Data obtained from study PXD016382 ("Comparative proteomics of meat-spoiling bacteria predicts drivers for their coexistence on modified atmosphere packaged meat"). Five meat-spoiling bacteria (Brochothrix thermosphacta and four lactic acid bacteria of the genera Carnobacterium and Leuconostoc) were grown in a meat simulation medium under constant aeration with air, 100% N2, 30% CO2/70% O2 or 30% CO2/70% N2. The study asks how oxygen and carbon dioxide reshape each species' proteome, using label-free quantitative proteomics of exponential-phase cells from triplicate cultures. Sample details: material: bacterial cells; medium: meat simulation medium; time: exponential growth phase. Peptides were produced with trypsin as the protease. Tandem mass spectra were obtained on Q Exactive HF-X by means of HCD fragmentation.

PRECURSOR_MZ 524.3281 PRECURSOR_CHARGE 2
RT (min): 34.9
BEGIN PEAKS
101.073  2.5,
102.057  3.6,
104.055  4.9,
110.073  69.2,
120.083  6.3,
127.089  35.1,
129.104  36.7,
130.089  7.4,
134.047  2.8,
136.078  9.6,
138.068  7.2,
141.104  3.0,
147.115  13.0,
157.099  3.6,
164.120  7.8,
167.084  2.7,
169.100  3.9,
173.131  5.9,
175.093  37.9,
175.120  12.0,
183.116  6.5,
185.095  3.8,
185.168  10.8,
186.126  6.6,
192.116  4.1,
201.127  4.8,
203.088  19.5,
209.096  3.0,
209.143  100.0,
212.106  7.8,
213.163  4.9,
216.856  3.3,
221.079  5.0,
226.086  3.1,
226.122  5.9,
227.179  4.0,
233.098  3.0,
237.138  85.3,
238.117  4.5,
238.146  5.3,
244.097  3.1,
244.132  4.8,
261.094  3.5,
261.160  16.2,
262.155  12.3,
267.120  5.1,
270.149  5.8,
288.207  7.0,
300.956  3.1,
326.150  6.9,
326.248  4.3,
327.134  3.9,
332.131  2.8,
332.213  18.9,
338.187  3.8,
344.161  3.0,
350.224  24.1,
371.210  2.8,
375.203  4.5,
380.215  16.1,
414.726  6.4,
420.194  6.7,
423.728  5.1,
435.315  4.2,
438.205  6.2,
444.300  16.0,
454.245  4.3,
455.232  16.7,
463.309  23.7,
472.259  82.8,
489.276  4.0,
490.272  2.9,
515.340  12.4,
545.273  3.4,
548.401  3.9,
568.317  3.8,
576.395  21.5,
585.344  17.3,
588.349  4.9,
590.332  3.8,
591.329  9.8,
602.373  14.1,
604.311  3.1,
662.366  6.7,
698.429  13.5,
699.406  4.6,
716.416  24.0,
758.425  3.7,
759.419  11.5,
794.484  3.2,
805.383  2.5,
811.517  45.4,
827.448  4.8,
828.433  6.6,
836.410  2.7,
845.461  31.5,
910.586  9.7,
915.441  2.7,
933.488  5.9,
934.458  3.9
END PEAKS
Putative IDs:
- HVIILPNNK: high
Modifications: none
Chemical formula: C48H82N14O12
Error: +17.1 ppm
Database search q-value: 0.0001
Observed mass: 1046.642 Da
Stretches of unproven order: none
Assigned peaks:
110.073,H immonium
129.104,y1-H2O
130.089,y1-NH3
147.115,y1
185.168,internal-VI-CO
209.143,a2
212.106,internal-PN
213.163,internal-VI
227.179,internal-II
237.138,b2
244.132,y2-NH3
261.160,y2
326.150,internal-PNN
326.248,internal-VII
332.213,b3-H2O
350.224,b3
375.203,y3
435.315,a4
454.245,y4-H2O
455.232,y4-NH3
463.309,b4
472.259,y4
548.401,a5
568.317,y5-NH3
576.395,b5
585.344,y5
698.429,y6
794.484,y7-NH3
811.517,y7
910.586,y8
Probably co-isolated: AMENSAGVLR [z=2] - y1 175.120, b2 203.088, y2 288.207, b3 332.131, y4 444.300, y5 515.340, y6 602.373, y7 716.416, y8 845.461